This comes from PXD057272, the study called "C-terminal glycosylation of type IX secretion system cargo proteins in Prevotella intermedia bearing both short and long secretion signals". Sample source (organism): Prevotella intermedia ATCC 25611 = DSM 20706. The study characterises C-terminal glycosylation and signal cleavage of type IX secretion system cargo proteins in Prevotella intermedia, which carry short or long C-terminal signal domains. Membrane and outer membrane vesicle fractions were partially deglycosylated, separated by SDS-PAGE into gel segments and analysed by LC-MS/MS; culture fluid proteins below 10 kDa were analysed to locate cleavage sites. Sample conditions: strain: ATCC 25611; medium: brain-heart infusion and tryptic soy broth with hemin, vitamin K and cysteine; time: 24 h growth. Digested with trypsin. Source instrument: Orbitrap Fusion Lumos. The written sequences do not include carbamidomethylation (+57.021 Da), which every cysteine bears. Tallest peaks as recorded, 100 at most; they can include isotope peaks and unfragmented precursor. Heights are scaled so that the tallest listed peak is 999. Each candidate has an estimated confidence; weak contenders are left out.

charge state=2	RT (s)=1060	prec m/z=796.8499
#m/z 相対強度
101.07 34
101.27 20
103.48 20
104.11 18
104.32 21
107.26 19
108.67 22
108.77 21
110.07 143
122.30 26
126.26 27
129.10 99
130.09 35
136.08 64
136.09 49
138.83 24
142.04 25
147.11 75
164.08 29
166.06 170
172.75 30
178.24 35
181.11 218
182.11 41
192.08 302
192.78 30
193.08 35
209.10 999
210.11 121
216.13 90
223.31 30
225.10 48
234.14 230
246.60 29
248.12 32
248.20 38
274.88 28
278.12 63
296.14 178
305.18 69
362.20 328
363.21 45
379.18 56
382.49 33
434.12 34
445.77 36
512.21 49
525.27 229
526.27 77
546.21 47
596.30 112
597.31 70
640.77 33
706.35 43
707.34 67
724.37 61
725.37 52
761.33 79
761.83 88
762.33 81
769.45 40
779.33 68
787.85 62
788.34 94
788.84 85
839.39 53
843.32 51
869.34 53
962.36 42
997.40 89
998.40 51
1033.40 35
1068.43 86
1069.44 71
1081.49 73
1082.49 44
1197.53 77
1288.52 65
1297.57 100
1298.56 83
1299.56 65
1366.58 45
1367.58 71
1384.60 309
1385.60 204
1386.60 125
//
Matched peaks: nothing assigned
Suggested sequence: unknown
Measured neutral mass: 1591.685 Da